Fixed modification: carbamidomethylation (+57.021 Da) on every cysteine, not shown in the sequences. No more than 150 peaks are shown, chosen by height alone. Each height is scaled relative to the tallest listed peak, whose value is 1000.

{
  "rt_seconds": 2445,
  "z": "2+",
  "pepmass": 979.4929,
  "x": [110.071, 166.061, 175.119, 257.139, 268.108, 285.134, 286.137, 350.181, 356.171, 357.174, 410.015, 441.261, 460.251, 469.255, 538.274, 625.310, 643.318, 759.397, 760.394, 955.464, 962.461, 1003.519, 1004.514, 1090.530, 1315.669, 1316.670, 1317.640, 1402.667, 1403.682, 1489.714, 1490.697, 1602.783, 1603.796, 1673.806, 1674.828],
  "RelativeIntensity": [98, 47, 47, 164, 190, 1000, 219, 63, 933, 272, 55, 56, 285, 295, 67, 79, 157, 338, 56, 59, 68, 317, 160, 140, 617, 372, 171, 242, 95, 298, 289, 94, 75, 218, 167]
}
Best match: FHALSSPQSPFPTTPTSR
Estimated probability: 90%
Alternative assignments: none
PTMs: none
Elemental formula: C88H132N24O27
Calculated monoisotopic mass: 1956.9694 Da
Mass error: +1.0 ppm
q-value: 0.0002
Precursor neutral mass: 1956.971 Da
Residues whose order the peaks leave open: F1-H2, P7-S9, P10-F11, P12-T14, P15-S17
Marked peaks:
| m/z | ion |
|---|---|
| 110.071 | immonium H |
| 175.119 | y1 |
| 257.139 | a2 |
| 285.134 | b2 |
| 286.137 | int(PTS) |
| 356.171 | b3 |
| 357.174 | b3 isotope |
| 441.261 | a4 |
| 460.251 | y4 |
| 469.255 | b4 |
| 538.274 | b5-H2O |
| 625.310 | b6-H2O |
| 643.318 | b6 |
| 759.397 | y7 |
| 760.394 | y7 isotope |
| 955.464 | b9 |
| 1003.519 | y9 |
| 1004.514 | y9 isotope |
| 1315.669 | y12 |
| 1316.670 | y12 isotope |
| 1489.714 | y14 |

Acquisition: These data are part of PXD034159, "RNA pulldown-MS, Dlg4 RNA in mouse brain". The material is from Mus musculus. The sample: material: brain lysate; extract: RNA pulldown eluate (biotin elution). Cleaved with trypsin. Recorded on Q Exactive HF.